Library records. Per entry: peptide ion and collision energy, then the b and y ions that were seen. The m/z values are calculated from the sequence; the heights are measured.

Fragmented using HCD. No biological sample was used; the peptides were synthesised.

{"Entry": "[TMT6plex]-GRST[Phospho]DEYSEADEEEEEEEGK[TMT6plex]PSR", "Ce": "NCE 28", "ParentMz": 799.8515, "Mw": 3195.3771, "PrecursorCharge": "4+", "mz_array": [1243.530, 1186.017, 1121.495, 1039.964, 996.448, 954.373, 946.734, 931.926, 896.408, 889.851, 838.894, 825.330, 774.373, 760.809, 709.852, 703.295, 667.777, 645.330, 580.809, 559.740, 516.288, 478.208, 451.766, 413.687, 387.245, 359.204, 356.173, 175.119], "intensity_array": [41, 50, 55, 96, 33, 10, 11, 53, 38, 11, 44, 19, 20, 34, 19, 12, 29, 23, 14, 77, 17, 100, 15, 95, 28, 10, 47, 11], "ann": ["y19^2", "y18^2", "y17^2", "y16^2", "y15^2", "b14^2", "b20^3", "y14^2", "y13^2", "b13^2", "y12^2", "b12^2", "y11^2", "b11^2", "y10^2", "b10^2", "b9^2", "y9^2", "y8^2", "b7^2", "y7^2", "b6^2", "y6^2", "b5^2", "y5^2", "y3", "b4^2", "y1"]}

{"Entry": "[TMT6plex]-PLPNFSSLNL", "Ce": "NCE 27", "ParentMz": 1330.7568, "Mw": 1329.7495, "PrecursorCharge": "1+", "mz_array": [1199.662, 1085.619, 972.535, 891.457, 885.503, 798.471, 651.403, 537.360, 440.307], "intensity_array": [44, 48, 30, 48, 32, 32, 21, 3, 100], "ann": ["b9", "b8", "b7", "y8", "b6", "b5", "b4", "b3", "b2"]}

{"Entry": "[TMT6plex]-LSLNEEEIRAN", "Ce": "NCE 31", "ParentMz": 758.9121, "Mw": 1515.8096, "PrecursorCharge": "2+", "mz_array": [1174.570, 1087.538, 1044.541, 974.454, 915.498, 860.411, 786.456, 731.368, 692.885, 657.367, 602.326, 543.370, 473.283, 430.286, 360.199, 343.254, 204.098, 133.061], "intensity_array": [11, 4, 33, 7, 17, 4, 23, 24, 42, 88, 19, 20, 100, 31, 10, 81, 10, 6], "ann": ["y10", "y9", "b7", "y8", "b6", "y7", "b5", "y6", "b10^2", "b9^2", "y5", "b3", "y4", "b2", "y3", "b1", "y2", "y1"]}

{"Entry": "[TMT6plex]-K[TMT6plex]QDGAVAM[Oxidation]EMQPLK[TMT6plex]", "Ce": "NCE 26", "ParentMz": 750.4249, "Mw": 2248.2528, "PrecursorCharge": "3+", "mz_array": [1535.796, 1419.754, 1192.627, 1128.678, 1121.590, 1057.641, 974.554, 958.572, 937.499, 845.512, 832.431, 831.923, 830.514, 768.402, 767.894, 715.487, 714.471, 702.881, 638.360, 586.413, 564.843, 529.324, 489.360, 479.790, 444.271, 415.760, 376.276, 294.218, 293.710], "intensity_array": [4, 5, 4, 5, 4, 7, 9, 4, 5, 12, 86, 7, 4, 44, 4, 5, 21, 40, 18, 100, 23, 21, 5, 7, 2, 33, 16, 2, 9], "ann": ["b10", "y11", "y8", "b7", "y7", "b6", "y6", "b5", "b13^2", "y5", "b11^2", "y13^2", "b3", "b10^2", "y12^2", "b2", "y4", "b9^2", "b8^2", "y3", "b7^2", "b6^2", "y2", "b5^2", "b4^2", "b3^2", "y1", "b1^2", "y3^2"]}

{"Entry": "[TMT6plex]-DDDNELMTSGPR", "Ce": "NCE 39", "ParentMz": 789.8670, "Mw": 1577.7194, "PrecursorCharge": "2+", "mz_array": [1404.615, 1234.537, 1163.509, 1119.510, 1062.461, 1004.483, 931.421, 890.440, 818.337, 761.397, 689.294, 648.313, 575.251, 517.273, 460.224, 416.225, 345.197, 329.193, 272.172, 175.119], "intensity_array": [3, 13, 2, 16, 9, 25, 36, 5, 100, 20, 45, 7, 62, 8, 40, 18, 33, 16, 14, 31], "ann": ["b11", "y11", "b8", "y10", "b7", "y9", "b6", "y8", "b5", "y7", "b4", "y6", "b3", "y5", "b2", "y4", "b1", "y3", "y2", "y1"]}

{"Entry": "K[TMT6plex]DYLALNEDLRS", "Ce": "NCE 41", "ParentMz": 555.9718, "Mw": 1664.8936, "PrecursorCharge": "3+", "mz_array": [917.469, 846.432, 820.477, 749.440, 733.348, 636.355, 619.305, 490.262, 473.292, 375.235, 262.151, 106.050], "intensity_array": [16, 16, 13, 24, 31, 92, 7, 9, 100, 53, 5, 1], "ann": ["y8", "y7", "b5", "b4", "y6", "b3", "y5", "y4", "b2", "y3", "y2", "y1"]}